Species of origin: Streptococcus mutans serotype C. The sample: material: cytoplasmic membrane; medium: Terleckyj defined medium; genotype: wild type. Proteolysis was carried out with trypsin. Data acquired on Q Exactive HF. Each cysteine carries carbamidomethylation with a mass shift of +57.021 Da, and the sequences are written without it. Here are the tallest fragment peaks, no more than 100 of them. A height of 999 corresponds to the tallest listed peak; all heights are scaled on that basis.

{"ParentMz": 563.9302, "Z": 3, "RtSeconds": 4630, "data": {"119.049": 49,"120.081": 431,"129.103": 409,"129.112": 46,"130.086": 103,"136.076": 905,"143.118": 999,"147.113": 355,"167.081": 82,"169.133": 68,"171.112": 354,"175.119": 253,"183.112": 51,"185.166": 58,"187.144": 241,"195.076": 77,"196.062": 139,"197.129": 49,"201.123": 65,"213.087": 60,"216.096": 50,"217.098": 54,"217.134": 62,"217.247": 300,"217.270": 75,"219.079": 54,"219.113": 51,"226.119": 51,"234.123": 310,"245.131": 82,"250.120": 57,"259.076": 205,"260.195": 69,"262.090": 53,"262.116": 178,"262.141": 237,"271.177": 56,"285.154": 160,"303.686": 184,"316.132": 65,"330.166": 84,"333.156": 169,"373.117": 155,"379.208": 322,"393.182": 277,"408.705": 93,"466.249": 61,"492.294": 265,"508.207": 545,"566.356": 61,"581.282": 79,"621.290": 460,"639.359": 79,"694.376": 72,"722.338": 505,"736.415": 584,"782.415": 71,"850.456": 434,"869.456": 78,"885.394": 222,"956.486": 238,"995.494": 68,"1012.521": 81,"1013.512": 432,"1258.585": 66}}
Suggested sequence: GINFASTNYTIDMDK [99%]
Modifications: none | Monoisotopic mass: 1688.7716 Da | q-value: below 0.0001 | From protein: Dihydrolipoyl dehydrogenase (lpdA, A0AAX1K1Q3) | Organism: Streptococcus mutans | Neutral mass: 1688.769 Da
Fragment ions: [(143.118, "a2"), (136.076, "Y immonium"), (508.207, "y4"), (722.338, "y6"), (621.290, "y5"), (120.081, "F immonium"), (129.103, "y1-H2O"), (147.113, "y1"), (171.112, "b2"), (234.123, "int. NF-CO"), (393.182, "y3"), (262.141, "y2"), (885.394, "y7"), (262.116, "int. NF"), (333.156, "int. NFA"), (285.154, "b3"), (130.086, "y1-NH3"), (330.166, "int. TID"), (1258.585, "y11"), (219.113, "int. FA"), (216.096, "int. TN")]
Probably mixed in: EM[Oxidation]NPFLGFR/2 at m/z 563.77, with y1 175.119, y3 379.208, y4 492.294, y5 639.359, y6 736.415, y7 850.456